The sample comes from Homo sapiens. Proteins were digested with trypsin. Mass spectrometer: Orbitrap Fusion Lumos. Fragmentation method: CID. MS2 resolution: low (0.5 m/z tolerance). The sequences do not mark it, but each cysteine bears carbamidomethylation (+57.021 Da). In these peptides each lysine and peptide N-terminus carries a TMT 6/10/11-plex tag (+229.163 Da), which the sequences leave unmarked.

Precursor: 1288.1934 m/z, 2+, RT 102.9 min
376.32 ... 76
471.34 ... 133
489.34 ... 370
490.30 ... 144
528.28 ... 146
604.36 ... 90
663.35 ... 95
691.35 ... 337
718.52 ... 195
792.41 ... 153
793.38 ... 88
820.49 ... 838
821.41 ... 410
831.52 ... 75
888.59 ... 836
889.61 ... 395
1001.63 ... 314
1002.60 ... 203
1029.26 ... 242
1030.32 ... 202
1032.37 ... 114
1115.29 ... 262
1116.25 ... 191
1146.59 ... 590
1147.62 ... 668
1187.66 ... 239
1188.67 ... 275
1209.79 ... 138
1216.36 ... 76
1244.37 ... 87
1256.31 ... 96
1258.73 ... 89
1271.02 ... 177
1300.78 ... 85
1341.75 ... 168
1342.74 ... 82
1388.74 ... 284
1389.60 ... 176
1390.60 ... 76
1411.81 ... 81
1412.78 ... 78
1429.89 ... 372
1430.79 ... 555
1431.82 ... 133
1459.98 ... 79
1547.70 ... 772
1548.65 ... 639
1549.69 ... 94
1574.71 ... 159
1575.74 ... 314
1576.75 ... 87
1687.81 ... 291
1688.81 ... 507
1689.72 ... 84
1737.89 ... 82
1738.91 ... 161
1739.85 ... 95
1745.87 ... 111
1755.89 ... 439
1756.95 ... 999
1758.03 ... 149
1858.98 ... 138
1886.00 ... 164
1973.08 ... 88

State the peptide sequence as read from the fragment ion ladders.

The 2+ precursor ion, m/z 1288.1934, has neutral mass 2574.372 Da.

y series, C-terminal residue first, counted from water plus a proton (19.018):
y1 376.32: +357.30 = K(+229.16)
y2 489.34: +113.02 = L/I
y3 604.36: +115.02 = D
y4 718.52: +114.16 = N
y5 831.52: +113.00 = L/I
y6 888.59: +57.07 = G
y7 1001.63: +113.04 = L/I
y8 1187.66: +186.03 = W
y9 1300.78: +113.12 = L/I
y10 1429.89: +129.11 = E
y(n) 1755.89: +326.00 = perhaps Y + Y
From the end of the y ladder to the whole peptide (MH+): 819.49 = a stretch of undetermined residues

We read the b series from the N-terminus, starting from a proton (1.007):
b2 471.34: +470.33 = tentatively L/I + Q, after taking off the terminal +229.16, order unknown
b3 528.28: +56.94 = G
b4 691.35: +163.07 = Y
b5 820.49: +129.14 = E
b(n) 1146.59: +326.10 = perhaps Y + Y
b(n) 1388.74: +242.15 = tentatively E + L/I, or N + Q, order unknown
b(n) 1574.71: +185.97 = W
b(n) 1687.81: +113.10 = L/I

That gives <gap 470.33>GYE<gap 326.10>ELWLGLNDLK; these steps do not settle the rest. Each L may be isoleucine.

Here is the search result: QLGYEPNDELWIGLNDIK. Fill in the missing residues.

470.33: [TMT6plex]-QL, 470.306 by calculation
326.10: PND, 326.123 by calculation
The whole peptide comes to 2574.374 Da, against 2574.372 measured.

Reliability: confident
What each peak is: 376.32 (y1), 471.34 (b2), 489.34 (y2), 490.30 (y2 isotope), 528.28 (b3), 604.36 (y3), 663.35 (a4), 691.35 (b4), 718.52 (y4), 792.41 (a5), 820.49 (b5), 821.41 (b5 isotope), 831.52 (y5), 888.59 (y6), 889.61 (y6 isotope), 1001.63 (y7), 1002.60 (y7 isotope), 1146.59 (b8), 1187.66 (y8), 1300.78 (y9), 1388.74 (b10), 1389.60 (b10 isotope), 1411.81 (y10-H2O), 1429.89 (y10), 1574.71 (b11), 1687.81 (b12), 1737.89 (y13-H2O), 1738.91 (y13-NH3), 1739.85 (y13-NH3 isotope), 1755.89 (y13)